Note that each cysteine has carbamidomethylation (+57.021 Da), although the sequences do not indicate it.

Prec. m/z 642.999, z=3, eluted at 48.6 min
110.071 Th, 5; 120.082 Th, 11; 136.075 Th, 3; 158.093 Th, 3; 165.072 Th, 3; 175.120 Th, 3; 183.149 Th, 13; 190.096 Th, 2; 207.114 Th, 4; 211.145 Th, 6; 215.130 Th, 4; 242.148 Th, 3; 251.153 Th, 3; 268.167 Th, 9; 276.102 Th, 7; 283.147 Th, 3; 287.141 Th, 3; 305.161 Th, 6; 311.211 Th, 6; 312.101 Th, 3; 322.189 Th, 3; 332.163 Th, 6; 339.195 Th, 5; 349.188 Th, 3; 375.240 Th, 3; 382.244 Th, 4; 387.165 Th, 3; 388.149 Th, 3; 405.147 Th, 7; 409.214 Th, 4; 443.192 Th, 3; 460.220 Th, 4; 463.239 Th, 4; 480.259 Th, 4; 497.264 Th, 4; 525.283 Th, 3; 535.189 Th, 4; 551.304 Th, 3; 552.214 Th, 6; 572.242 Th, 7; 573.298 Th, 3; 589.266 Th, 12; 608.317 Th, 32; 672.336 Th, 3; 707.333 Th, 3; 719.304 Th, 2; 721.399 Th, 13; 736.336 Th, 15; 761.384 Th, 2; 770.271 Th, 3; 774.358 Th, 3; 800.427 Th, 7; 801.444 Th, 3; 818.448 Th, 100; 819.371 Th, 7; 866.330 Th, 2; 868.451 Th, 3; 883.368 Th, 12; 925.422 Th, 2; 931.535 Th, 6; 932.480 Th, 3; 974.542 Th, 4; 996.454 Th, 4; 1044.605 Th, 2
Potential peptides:
  LAM(ox)QEFM(ox)ILPIGAASFR	firm, 99%
PTMs: oxidation on M3 and oxidation on M7 | Elemental formula: C87H139N21O24S2 | Matched intensity: 78% | Backbone bonds with an ion: 14 of 16 | Protein: Enolase (ENO1, A0A5F9CNK2) | Protein's organism: Oryctolagus cuniculus | Precursor neutral mass: 1925.975 Da
Ions assigned:
175.120: y(1)
322.189: y(2)
409.214: y(3)
480.259: y(4)
551.304: y(5)
608.317: y(6)
721.399: y(7)
818.448: y(8)
931.535: y(9)
1044.605: y(10)
332.163: b(3)
460.220: b(4)
589.266: b(5)
736.336: b(6)
883.368: b(7)
996.454: b(8)
158.093: y(1)-NH3
305.161: y(2)-NH3
463.239: y(4)-NH3
800.427: y(8)-H2O
268.167: b(3)-CH4SO
443.192: b(4)-NH3
572.242: b(5)-NH3
672.336: b(6)-CH4SO
719.304: b(6)-NH3
819.371: b(7)-CH4SO
866.330: b(7)-NH3
183.149: internal LP-CO
211.145: internal LP
242.148: internal IGA
276.102: internal M(ox)Q
405.147: internal M(ox)QE
552.214: internal M(ox)QEF
120.082: imm. F

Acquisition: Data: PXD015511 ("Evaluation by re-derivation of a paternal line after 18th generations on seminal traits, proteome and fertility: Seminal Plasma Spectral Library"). The sample material stems from Oryctolagus cuniculus. Sample conditions: strain: paternal line R; material: seminal plasma; extract: 1D SDS-PAGE gel slices, in-gel trypsin digest. The proteins underwent trypsin digestion. Spectra from TripleTOF 5600.